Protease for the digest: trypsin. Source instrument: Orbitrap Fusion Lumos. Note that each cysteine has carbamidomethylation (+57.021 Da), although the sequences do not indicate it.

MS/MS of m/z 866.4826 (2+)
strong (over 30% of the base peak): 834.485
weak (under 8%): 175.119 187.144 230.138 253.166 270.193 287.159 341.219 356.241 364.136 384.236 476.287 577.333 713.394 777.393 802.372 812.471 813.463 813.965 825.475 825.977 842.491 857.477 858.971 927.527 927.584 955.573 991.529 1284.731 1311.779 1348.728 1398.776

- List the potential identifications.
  {"LRNPFLTIPTSVM[Oxidation]AR": "99%"}

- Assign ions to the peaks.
  y1 at 175.119, y7 at 777.393, y9 at 991.529, y12 at 1348.728, b2 at 270.193, b3 at 384.236, b7 at 842.491, b8 at 955.573, b10++ at 577.333, y7-CH4SO at 713.394, y9-CH4SO at 927.527, y12-CH4SO at 1284.731, y13-CH4SO at 1398.776, b2-NH3 at 253.166, a3 at 356.241, a8 at 927.584, precursor-CH4SO++ at 834.485, precursor-H2O++ at 857.477

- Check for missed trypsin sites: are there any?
  The number of missed sites is 1: after R2.

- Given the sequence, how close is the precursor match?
  The calculated m/z comes out at 866.4824, for an error of +0.3 ppm.

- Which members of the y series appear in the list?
  y1, y7, y9 and y12.